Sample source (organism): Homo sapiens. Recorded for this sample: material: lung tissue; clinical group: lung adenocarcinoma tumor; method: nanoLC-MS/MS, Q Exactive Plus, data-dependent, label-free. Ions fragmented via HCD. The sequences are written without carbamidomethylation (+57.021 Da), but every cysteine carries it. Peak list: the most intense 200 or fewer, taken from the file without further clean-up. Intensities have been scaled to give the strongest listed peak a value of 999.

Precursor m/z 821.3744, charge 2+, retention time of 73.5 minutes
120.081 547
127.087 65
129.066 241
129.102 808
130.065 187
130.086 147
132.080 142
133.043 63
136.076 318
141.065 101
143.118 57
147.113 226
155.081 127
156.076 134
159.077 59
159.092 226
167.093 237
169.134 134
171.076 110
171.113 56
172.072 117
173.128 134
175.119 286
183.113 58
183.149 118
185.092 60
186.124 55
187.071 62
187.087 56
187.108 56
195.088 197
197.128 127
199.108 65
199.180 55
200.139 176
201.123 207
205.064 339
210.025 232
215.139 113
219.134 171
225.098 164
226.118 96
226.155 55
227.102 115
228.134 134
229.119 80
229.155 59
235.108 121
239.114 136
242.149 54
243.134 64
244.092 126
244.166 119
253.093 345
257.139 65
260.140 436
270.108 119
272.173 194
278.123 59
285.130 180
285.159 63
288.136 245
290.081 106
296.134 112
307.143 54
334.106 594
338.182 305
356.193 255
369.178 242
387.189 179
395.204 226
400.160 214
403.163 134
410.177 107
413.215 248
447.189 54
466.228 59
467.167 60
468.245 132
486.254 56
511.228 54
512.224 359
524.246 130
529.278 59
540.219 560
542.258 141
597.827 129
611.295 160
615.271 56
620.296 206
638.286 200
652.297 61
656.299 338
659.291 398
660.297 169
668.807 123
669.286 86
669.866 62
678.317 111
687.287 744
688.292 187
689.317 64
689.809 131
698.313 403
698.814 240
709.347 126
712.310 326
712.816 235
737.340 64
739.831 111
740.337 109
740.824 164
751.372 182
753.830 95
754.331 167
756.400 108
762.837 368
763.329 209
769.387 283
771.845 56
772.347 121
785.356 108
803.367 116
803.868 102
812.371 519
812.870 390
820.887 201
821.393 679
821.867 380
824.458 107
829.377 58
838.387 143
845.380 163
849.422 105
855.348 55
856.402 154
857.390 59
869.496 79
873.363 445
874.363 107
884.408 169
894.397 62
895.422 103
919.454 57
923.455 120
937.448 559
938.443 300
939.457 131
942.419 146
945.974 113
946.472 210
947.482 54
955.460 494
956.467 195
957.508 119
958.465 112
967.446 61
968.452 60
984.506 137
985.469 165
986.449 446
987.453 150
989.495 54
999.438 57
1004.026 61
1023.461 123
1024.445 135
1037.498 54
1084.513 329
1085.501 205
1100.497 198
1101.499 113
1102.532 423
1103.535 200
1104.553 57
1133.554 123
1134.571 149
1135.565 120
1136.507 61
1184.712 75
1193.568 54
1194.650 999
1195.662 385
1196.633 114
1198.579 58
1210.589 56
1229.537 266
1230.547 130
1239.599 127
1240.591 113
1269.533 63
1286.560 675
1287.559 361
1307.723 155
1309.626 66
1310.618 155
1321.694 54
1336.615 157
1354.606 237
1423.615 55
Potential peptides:
1) TWDHFWLNEGHTV, 99%
Modifications: none
Chemical formula: C77H100N20O21
Share of listed intensity explained: 49%
Bond coverage: 11 of 12
Protein's organism: Homo sapiens
Order taken from the database: T1-W2
Annotation:
219.134  y2+
356.193  y3+
413.215  y4+
542.258  y5+
656.299  y6+
769.387  y7+
955.460  y8+
1102.532  y9+
1239.599  y10+
620.296  y10++
1354.606  y11+
288.136  b2+
403.163  b3+
540.219  b4+
687.287  b5+
873.363  b6+
986.449  b7+
1100.497  b8+
1229.537  b9+
615.271  b9++
1286.560  b10+
1423.615  b11+
712.310  b11++
762.837  b12++
201.123  y2-H2O+
338.182  y3-H2O+
395.204  y4-H2O+
524.246  y5-H2O+
638.286  y6-H2O+
751.372  y7-H2O+
937.448  y8-H2O+
1084.513  y9-H2O+
1085.501  y9-NH3+
611.295  y10-H2O++
1336.615  y11-H2O+
668.807  y11-H2O++
669.286  b5-H2O+
855.348  b6-H2O+
1269.533  b10-NH3+
753.830  b12-H2O++
754.331  b12-NH3++
260.140  a2+
512.224  a4+
659.291  a5+
812.371  parent-H2O++
159.077  EG-CO internal
167.093  GH-CO internal
187.071  EG internal
195.088  GH internal
200.139  LN-CO internal
225.098  DH-CO internal
228.134  LN internal
239.114  HT internal
244.092  NE internal
253.093  DH internal
278.123  GHT-H2O internal
296.134  GHT internal
400.160  DHF internal
120.081  immonium F
159.092  immonium W
660.297  a5+ isotope
688.292  b5+ isotope
712.816  b11++ isotope
812.870  parent-H2O++ isotope
874.363  b6+ isotope
956.467  y8+ isotope
987.453  b7+ isotope
1101.499  b8+ isotope
1103.535  y9+ isotope
1230.547  b9+ isotope
1287.559  b10+ isotope